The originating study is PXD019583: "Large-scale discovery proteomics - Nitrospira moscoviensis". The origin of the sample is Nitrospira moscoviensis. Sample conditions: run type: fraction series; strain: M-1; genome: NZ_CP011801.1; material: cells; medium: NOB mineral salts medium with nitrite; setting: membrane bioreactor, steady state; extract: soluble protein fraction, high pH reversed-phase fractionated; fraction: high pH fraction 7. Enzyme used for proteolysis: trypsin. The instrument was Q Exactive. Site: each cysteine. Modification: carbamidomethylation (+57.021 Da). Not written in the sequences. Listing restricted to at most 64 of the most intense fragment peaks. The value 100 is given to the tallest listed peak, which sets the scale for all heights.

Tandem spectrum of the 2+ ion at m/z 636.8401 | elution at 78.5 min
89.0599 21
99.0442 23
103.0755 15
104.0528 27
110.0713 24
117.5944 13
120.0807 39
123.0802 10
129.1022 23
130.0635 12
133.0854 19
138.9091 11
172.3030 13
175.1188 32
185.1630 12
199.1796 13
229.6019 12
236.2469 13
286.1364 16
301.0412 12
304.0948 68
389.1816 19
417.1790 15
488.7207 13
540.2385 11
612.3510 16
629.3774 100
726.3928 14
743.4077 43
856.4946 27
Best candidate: MGDLLNPPLFR
P(correct): 99%
Formula: C58H93N15O15S
Mass error: -3.1 ppm
Backbone bonds with an ion: 5 of 10
From protein: Adenylosuccinate synthetase (purA, A0A0K2GHK8)
Precursor neutral mass: 1271.666 Da
Matched peaks:
| m/z | ion |
|---|---|
| 104.0528 | Imm-M |
| 120.0807 | Imm-F |
| 175.1188 | y1 |
| 286.1364 | int(GDL) |
| 304.0948 | b3 |
| 389.1816 | a4 |
| 417.1790 | b4 |
| 612.3510 | y5-NH3 |
| 629.3774 | y5 |
| 726.3928 | y6-NH3 |
| 743.4077 | y6 |
| 856.4946 | y7 |